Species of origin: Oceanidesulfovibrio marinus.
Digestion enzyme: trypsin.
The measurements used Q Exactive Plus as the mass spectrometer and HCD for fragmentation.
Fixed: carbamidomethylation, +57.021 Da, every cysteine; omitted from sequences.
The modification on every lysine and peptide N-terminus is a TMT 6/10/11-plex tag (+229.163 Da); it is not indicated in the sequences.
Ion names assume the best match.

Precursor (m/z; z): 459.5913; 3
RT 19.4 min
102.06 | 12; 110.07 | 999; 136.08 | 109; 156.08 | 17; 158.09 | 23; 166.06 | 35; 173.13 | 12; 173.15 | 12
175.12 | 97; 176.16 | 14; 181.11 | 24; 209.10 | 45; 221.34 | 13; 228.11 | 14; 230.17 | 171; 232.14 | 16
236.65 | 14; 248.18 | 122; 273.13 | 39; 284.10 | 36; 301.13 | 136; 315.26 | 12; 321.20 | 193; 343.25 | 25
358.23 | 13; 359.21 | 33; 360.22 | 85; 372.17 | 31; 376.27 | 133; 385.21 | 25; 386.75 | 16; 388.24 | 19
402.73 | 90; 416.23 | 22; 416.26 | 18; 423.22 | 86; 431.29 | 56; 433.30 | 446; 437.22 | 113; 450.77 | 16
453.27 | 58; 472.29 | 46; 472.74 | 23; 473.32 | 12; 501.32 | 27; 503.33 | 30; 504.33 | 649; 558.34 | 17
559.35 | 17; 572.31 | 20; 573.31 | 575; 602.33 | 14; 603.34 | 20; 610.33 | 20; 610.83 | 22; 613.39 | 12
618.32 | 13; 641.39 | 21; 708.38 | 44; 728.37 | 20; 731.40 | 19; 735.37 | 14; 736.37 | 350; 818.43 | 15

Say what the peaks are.
| m/z | ion |
|---|---|
| 376.27 | y(1) +K |
| 433.30 | y(2) +G |
| 504.33 | y(3) +A |
| 641.39 | y(4) +H |
| 321.20 | y(4)^2 |
| 402.73 | y(5)^2 +Y |
| 343.25 | b(1) +L |
| 573.31 | b(3) +DD |
| 736.37 | b(4) +Y |
| 437.22 | b(5)^2 +H |
| 472.74 | b(6)^2 +A |
| 315.26 | a(1) |
| 708.38 | a(4) |
| 181.11 | int HA-CO |
| 209.10 | int HA |
| 273.13 | int YH-CO |
| 301.13 | int YH |
| 372.17 | int YHA |
| 110.07 | imm(H) |
| 136.08 | imm(Y) |
| 230.17 | whole tag |

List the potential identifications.
LDDYHAGK
Confidence: very strong